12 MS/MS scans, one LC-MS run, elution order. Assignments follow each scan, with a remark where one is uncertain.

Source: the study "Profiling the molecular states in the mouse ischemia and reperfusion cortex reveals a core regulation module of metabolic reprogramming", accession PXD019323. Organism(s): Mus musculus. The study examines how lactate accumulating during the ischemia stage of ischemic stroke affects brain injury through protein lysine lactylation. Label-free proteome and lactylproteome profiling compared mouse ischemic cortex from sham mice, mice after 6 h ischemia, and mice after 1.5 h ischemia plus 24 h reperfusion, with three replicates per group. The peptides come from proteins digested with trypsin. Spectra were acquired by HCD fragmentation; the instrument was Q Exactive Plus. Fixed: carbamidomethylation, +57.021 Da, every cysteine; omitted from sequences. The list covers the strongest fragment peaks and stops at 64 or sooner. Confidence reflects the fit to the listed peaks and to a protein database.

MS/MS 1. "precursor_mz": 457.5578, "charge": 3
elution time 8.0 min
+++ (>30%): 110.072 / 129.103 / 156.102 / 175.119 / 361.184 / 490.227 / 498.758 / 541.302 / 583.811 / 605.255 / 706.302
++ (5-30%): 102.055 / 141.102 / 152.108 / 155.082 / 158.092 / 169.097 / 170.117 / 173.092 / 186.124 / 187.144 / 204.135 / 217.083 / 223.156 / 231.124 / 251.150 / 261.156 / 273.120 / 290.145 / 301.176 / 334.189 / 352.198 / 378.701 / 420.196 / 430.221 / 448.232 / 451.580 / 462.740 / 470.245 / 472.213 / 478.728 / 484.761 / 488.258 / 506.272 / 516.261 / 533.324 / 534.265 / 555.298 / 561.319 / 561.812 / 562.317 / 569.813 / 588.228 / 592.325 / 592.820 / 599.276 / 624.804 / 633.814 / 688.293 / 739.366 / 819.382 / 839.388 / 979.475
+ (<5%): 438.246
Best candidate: EAK(hib)HITDEADR
Conf.: highly likely
Mass error: +3.1 ppm | Share of listed intensity explained: 33% | Neutral mass: 1369.652 Da
Fragment ions:
mz,ion
490.227,y4
605.255,y5
175.119,y1
361.184,y3
706.302,y6
110.072,immonium H
819.382,y7
102.055,a1
478.728,y8^2
472.213,y4-H2O
290.145,y2
273.120,y2-NH3
588.228,y5-NH3
352.198,internal HIT
534.265,b4-H2O
173.092,a2
158.092,y1-NH3
688.293,y6-H2O
334.189,internal HIT-H2O

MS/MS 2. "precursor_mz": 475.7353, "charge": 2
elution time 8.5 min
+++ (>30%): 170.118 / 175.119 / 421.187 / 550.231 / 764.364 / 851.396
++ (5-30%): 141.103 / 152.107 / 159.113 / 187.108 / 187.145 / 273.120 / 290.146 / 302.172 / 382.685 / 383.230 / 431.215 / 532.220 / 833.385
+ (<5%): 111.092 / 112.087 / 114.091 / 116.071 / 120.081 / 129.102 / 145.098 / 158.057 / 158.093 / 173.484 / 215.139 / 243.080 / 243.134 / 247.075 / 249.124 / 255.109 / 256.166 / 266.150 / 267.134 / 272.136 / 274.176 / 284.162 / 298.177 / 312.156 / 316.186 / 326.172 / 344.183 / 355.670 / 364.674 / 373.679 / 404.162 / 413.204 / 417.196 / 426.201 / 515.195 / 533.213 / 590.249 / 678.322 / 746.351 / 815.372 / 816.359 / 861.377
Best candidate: VSK(hib)EMDR
Conf.: highly likely
Mass error: +2.3 ppm | Share of listed intensity explained: 80% | Neutral mass: 949.456 Da
Fragment ions:
mz,ion
851.396,y6
550.231,y4
764.364,y5
175.119,y1
421.187,y3
159.113,a2
833.385,y6-H2O
532.220,y4-H2O
302.172,internal SK(hib)
382.685,y5^2
431.215,internal SK(hib)E
187.108,b2
290.146,y2
273.120,y2-NH3
383.230,b3-H2O
373.679,y5-H2O^2
746.351,y5-H2O
404.162,y3-NH3
284.162,internal SK(hib)-H2O
426.201,y6^2
344.183,internal K(hib)E
274.176,internal SK(hib)-CO
316.186,internal K(hib)E-CO
158.093,y1-NH3
417.196,y6-H2O^2
413.204,internal SK(hib)E-H2O
326.172,internal K(hib)E-H2O
112.087,immonium R-NH3
247.075,internal MD
272.136,y2-H2O
590.249,internal K(hib)EMD

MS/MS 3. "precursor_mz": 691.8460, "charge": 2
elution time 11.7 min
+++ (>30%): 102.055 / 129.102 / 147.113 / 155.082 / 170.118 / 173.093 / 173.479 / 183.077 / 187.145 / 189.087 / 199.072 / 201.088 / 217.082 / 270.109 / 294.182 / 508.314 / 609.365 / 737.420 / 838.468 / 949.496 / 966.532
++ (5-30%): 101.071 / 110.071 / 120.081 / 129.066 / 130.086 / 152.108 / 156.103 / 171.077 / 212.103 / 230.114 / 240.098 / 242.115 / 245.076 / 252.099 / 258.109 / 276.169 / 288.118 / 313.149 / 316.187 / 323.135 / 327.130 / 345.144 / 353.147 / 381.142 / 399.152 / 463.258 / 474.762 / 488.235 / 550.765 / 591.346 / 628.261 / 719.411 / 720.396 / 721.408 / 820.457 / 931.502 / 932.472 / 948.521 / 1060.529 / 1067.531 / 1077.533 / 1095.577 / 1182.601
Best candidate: EASEQTQTK(hib)FK
Conf.: highly likely
Mass error: +3.6 ppm | Share of listed intensity explained: 76% | Neutral mass: 1381.677 Da
Fragment ions:
mz,ion
838.468,y6
173.093,a2
609.365,y4
294.182,y2
217.082,internal SE
508.314,y3
147.113,y1
102.055,a1
199.072,internal SE-H2O
949.496,y7-NH3
966.532,y7
183.077,b2-H2O
737.420,y5
270.109,b3-H2O
201.088,b2
129.102,y1-H2O
189.087,internal SE-CO
1182.601,y9
230.114,internal QT
720.396,y5-NH3
1095.577,y8
130.086,y1-NH3
240.098,internal EQ-H2O
820.457,y6-H2O
316.187,internal TK(hib)
101.071,immonium Q
474.762,y7-H2O^2
345.144,internal SEQ
258.109,internal EQ
719.411,y5-H2O
399.152,b4-H2O
212.103,internal QT-H2O
120.081,immonium F
948.521,y7-H2O
591.346,y4-H2O
276.169,y2-H2O
463.258,internal TK(hib)F
288.118,b3
327.130,internal SEQ-H2O
628.261,b6-H2O

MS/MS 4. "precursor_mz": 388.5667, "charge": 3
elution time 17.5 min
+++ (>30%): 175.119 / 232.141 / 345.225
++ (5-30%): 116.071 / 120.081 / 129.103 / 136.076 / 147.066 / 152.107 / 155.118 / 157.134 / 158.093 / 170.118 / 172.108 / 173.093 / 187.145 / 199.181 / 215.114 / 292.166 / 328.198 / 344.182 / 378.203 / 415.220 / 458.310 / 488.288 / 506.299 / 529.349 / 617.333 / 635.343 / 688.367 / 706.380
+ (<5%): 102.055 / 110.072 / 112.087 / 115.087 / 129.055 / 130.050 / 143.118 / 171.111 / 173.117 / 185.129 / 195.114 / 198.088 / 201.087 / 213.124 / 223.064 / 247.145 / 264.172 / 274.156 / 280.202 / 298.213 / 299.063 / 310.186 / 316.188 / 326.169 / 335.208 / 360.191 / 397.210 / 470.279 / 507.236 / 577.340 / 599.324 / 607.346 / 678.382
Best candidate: KYK(hib)EALLGR
Conf.: highly likely
Mass error: +6.2 ppm | Share of listed intensity explained: 74% | Neutral mass: 1162.678 Da
Fragment ions:
mz,ion
345.225,y3
232.141,y2
175.119,y1
458.310,y4
215.114,y2-NH3
158.093,y1-NH3
488.288,b3-H2O
415.220,internal K(hib)EA
506.299,b3
328.198,y3-NH3
344.182,internal K(hib)E
529.349,y5
635.343,b4
706.380,b5
136.076,immonium Y
688.367,b5-H2O
378.203,internal YK(hib)
617.333,b4-H2O
173.093,internal EA-CO
292.166,b2
157.134,internal AL-CO
678.382,a5
112.087,immonium R-NH3
397.210,internal K(hib)EA-H2O
274.156,b2-H2O
298.213,internal ALL
264.172,a2
201.087,internal EA
607.346,a4
326.169,internal K(hib)E-H2O
185.129,internal AL
171.111,internal LG
316.188,internal K(hib)E-CO
173.117,y3^2
102.055,immonium E
143.118,internal LG-CO

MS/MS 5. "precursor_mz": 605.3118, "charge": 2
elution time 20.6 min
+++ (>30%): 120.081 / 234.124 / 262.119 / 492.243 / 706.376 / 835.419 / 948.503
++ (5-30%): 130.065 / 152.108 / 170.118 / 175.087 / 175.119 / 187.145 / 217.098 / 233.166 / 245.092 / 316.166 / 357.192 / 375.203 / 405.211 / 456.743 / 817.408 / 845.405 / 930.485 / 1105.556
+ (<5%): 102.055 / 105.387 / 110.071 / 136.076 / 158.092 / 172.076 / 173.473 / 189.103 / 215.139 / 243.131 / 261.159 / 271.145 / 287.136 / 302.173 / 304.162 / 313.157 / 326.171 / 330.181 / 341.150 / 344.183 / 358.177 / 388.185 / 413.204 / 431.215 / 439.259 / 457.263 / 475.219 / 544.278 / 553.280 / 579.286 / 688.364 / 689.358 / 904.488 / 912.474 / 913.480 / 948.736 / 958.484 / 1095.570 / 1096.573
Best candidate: NFLEK(hib)STER
Conf.: highly likely
Mass error: +4.4 ppm | Share of listed intensity explained: 77% | Neutral mass: 1208.609 Da
Fragment ions:
mz,ion
234.124,a2
948.503,y7
835.419,y6
706.376,y5
120.081,immonium F
492.243,y4
262.119,b2
175.119,y1
817.408,y6-H2O
375.203,b3
233.166,internal FL-CO
245.092,b2-NH3
405.211,y3
357.192,b3-H2O
930.485,y7-H2O
326.171,internal EK(hib)-H2O
688.364,y5-H2O
358.177,b3-NH3
1096.573,y8 iso1
261.159,internal FL
388.185,y3-NH3
1095.570,y8
475.219,y4-NH3
304.162,y2
302.173,internal K(hib)S
158.092,y1-NH3
287.136,y2-NH3
413.204,internal EK(hib)S-H2O
344.183,internal EK(hib)
102.055,immonium E
431.215,internal EK(hib)S

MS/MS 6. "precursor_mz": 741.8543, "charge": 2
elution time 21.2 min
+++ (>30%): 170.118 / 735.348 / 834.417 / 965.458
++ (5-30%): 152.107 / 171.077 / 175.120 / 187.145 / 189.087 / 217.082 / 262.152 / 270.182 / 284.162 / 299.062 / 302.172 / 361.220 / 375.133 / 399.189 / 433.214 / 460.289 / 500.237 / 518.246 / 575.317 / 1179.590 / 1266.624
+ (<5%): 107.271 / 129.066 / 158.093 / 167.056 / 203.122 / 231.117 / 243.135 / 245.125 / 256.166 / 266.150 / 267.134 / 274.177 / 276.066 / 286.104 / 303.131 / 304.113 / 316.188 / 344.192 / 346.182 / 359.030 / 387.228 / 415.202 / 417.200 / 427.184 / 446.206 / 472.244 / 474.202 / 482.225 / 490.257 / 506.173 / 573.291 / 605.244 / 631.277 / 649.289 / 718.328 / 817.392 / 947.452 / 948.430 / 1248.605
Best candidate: TDSK(hib)MVCDVVSR
Conf.: highly likely
Mass error: +5.8 ppm | Share of listed intensity explained: 75% | Neutral mass: 1481.694 Da
Fragment ions:
mz,ion
965.458,y8
834.417,y7
735.348,y6
460.289,y4
217.082,b2
302.172,internal SK(hib)
262.152,y2
175.120,y1
1266.624,y10
575.317,y5
500.237,b4-H2O
1179.590,y9
375.133,internal VCD
284.162,internal SK(hib)-H2O
361.220,y3
189.087,a2
433.214,internal SK(hib)M
399.189,internal DSK(hib)-H2O
518.246,b4
474.202,internal VCDV
417.200,internal DSK(hib)
245.125,y2-NH3
274.177,internal SK(hib)-CO
506.173,internal MVCD
276.066,internal CD
718.328,y6-NH3
346.182,internal K(hib)M
415.202,internal SK(hib)M-H2O
304.113,b3
286.104,b3-H2O
649.289,b5
631.277,b5-H2O
948.430,y8-NH3
344.192,y3-NH3
203.122,internal MV-CO
158.093,y1-NH3
947.452,y8-H2O
231.117,internal MV
817.392,y7-NH3
1248.605,y10-H2O

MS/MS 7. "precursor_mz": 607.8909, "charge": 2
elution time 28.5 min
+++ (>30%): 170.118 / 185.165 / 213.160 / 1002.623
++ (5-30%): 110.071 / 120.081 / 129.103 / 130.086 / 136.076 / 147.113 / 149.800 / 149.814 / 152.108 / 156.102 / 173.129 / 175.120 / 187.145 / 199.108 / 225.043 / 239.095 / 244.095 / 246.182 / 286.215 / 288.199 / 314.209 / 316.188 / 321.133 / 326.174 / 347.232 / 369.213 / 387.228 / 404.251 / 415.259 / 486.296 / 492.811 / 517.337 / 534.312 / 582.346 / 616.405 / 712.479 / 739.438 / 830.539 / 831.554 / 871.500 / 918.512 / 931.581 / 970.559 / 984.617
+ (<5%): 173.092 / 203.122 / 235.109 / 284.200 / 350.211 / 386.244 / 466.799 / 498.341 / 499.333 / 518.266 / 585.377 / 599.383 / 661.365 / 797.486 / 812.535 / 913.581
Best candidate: VIATK(hib)VLGTVK
Conf.: about even
Close rivals: VLATK(hib)VLGTVK, about even
These differ only by I and L, which have the same mass.
Neutral mass: 1213.767 Da
Fragment ions for the leading candidate:
mz,ion
185.165,a2
1002.623,y9
213.160,b2
616.405,y6
517.337,y5
147.113,y1
129.103,y1-H2O
931.581,y8
830.539,y7
404.251,y4
984.617,y9-H2O
316.188,internal TK(hib)
130.086,y1-NH3
486.296,internal ATK(hib)V
387.228,y4-NH3
415.259,internal TK(hib)V
492.811,y9-H2O^2
286.215,internal K(hib)V-CO
314.209,internal K(hib)V
347.232,y3
246.182,y2
582.346,b5-NH3
599.383,b5
913.581,y8-H2O
499.333,y5-H2O
173.092,internal AT
284.200,b3
386.244,y4-H2O
812.535,y7-H2O

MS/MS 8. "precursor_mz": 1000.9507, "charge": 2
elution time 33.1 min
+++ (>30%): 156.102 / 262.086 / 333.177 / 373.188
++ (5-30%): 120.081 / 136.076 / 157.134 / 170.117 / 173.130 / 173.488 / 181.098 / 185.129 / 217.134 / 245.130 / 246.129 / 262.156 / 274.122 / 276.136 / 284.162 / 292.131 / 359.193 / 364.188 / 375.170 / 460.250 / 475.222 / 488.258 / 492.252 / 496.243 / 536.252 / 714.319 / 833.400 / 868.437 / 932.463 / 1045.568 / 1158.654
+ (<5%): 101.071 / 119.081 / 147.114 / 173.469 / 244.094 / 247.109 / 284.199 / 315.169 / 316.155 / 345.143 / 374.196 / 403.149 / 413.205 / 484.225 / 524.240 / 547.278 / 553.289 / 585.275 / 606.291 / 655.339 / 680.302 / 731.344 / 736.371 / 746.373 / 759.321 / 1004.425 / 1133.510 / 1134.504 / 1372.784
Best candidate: TCLLNETGDEPFQYK(lac)N
Conf.: highly likely
Mass error: +1.8 ppm | Share of listed intensity explained: 38% | Neutral mass: 1999.887 Da
Fragment ions:
mz,ion
333.177,y2
373.188,internal PFQ
262.086,b2
375.170,b3
136.076,immonium Y
536.252,internal PFQY
868.437,y6
488.258,b4
496.243,y3
120.081,immonium F
714.319,b6-NH3
731.344,b6
345.143,internal NET
316.155,y2-NH3
101.071,immonium Q
315.169,y2-H2O
403.149,internal ETGD
736.371,internal PFQYK(lac)
1004.425,b9
606.291,y4-H2O
585.275,b5-NH3

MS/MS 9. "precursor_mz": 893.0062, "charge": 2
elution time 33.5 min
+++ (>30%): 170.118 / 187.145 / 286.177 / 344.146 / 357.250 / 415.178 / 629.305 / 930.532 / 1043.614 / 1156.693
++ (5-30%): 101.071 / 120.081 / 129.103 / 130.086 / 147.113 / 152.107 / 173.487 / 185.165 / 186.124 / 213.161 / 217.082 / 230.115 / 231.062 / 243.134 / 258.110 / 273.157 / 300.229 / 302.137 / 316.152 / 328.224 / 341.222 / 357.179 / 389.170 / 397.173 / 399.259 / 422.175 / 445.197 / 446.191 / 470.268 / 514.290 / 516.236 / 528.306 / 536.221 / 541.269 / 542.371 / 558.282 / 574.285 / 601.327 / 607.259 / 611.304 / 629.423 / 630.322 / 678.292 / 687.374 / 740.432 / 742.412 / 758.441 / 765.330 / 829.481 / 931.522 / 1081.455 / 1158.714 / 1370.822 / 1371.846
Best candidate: DDLAK(hib)IITAESGKPLK
Conf.: highly likely
Mass error: +2.6 ppm | Share of listed intensity explained: 59% | Neutral mass: 1783.998 Da
Fragment ions:
mz,ion
1043.614,y10
1156.693,y11
344.146,b3
930.532,y9
357.250,y3
286.177,internal AK(hib)
629.305,b5
415.178,b4
129.103,y1-H2O
1370.822,y12
829.481,y8
399.259,internal LAK(hib)
273.157,internal SGK
611.304,b5-H2O
231.062,b2
147.113,y1
186.124,internal GK
300.229,internal K(hib)I-CO
758.441,y7
316.152,a3
302.137,internal TAE
328.224,internal K(hib)I
742.412,b6
542.371,y5
130.086,y1-NH3
397.173,b4-H2O
740.432,y7-H2O
514.290,b9^2
389.170,internal TAES
217.082,internal ES

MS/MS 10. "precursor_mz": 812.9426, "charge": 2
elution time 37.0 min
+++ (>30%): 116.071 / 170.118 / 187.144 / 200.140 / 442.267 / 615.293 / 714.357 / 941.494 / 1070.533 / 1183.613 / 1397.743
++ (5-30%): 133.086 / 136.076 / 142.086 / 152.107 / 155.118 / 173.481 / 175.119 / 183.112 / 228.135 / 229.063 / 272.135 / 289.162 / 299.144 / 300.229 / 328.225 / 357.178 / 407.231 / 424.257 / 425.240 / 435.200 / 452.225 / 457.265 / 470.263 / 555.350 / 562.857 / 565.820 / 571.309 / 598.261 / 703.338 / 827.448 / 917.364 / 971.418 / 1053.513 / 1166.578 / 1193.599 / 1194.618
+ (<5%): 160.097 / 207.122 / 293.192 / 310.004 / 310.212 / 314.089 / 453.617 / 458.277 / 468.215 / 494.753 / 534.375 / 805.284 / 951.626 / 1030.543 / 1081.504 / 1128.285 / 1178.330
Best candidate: NLK(hib)LENLVYYNR
Conf.: highly likely
Mass error: +5.3 ppm | Share of listed intensity explained: 60% | Neutral mass: 1623.871 Da
Fragment ions:
mz,ion
1183.613,y9
442.267,b3
1070.533,y8
200.140,a2
941.494,y7
714.357,y5
615.293,y4
1397.743,y10
300.229,internal LK(hib)-CO
175.119,y1
328.225,internal LK(hib)
424.257,b3-H2O
827.448,y6
289.162,y2
425.240,b3-NH3
228.135,b2
272.135,y2-NH3
598.261,y4-NH3
452.225,y3
357.178,internal LEN
136.076,immonium Y
1166.578,y9-NH3
457.265,internal K(hib)LE
435.200,y3-NH3
555.350,b4
571.309,internal K(hib)LEN
470.263,internal LENL

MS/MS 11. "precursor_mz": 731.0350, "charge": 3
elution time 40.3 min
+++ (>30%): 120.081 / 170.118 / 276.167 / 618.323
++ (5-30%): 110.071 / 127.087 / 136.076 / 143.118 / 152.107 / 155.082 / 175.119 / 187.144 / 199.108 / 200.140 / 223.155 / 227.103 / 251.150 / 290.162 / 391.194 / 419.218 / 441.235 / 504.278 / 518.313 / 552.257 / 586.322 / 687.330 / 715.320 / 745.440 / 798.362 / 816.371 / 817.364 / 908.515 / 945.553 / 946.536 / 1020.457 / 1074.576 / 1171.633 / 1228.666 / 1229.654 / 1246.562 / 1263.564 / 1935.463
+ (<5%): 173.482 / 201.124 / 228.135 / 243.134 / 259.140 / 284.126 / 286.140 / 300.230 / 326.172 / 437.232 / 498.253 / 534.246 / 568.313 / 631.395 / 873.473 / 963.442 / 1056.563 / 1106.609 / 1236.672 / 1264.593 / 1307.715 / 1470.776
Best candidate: HLWDYTFGPEK(hib)LNIDTR
Conf.: highly likely
Mass error: +3.9 ppm | Share of listed intensity explained: 72% | Neutral mass: 2190.083 Da
Fragment ions:
mz,ion
276.167,y2
618.323,y5
120.081,immonium F
251.150,b2
798.362,b6-H2O
175.119,y1
552.257,b4
391.194,y3
110.071,immonium H
223.155,a2
136.076,immonium Y
1171.633,y9
1020.457,b8
816.371,b6
715.320,b5
441.235,internal PEK(hib)
1228.666,y10
1074.576,y8
504.278,y4
227.103,internal PE
200.140,internal LN-CO
1246.562,b10
127.087,internal GP-CO
586.322,y9^2
155.082,internal GP
199.108,internal PE-CO
419.218,b3-H2O
687.330,a5
228.135,internal LN
963.442,b7
259.140,y2-NH3
534.246,b4-H2O
1056.563,y8-H2O
284.126,internal GPE
498.253,internal GPEK(hib)
437.232,b3

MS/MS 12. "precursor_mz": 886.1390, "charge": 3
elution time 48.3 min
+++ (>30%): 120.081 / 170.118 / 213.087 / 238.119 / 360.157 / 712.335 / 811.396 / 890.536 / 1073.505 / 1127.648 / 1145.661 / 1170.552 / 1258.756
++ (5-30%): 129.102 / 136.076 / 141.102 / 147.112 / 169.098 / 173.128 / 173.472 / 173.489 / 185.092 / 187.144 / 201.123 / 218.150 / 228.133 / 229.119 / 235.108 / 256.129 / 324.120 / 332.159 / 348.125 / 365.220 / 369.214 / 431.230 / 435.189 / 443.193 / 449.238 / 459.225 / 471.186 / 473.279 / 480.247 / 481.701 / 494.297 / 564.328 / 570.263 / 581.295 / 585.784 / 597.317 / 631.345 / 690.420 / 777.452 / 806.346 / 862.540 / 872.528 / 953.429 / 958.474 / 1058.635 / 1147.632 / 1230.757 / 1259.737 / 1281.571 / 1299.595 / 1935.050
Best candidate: KISFK(hib)SLPASLVEPDFVMTDFAK
Conf.: more likely than not
Close rivals: K(hib)ISFKSLPASLVEPDFVMTDFAK, less likely
The peaks do not settle the modification site.
Neutral mass: 2655.395 Da
Fragment ions for the leading candidate:
mz,ion
890.536,b7
1170.552,y10
712.335,y6
1127.648,b10-H2O
1145.661,b10
238.119,internal PAS-H2O
360.157,internal PDF
213.087,internal PD
811.396,y7
1258.756,b11
1073.505,y9
120.081,immonium F
256.129,internal PAS
872.528,b7-H2O
581.295,y5
129.102,y1-H2O
958.474,y8
1299.595,y11
431.230,internal SFK(hib)-H2O
365.220,y3
777.452,b6
459.225,internal PDFV
201.123,y2-NH3
480.247,y4
449.238,internal SFK(hib)
1058.635,b9
585.784,y10^2
147.112,y1
169.098,internal PA
369.214,internal SLPA
862.540,a7
690.420,b5
564.328,b10-H2O^2
218.150,y2
235.108,internal SF
494.297,b8^2
229.119,internal VE
141.102,internal PA-CO
185.092,internal PD-CO
435.189,internal TDFA
348.125,internal MTD
1230.757,a11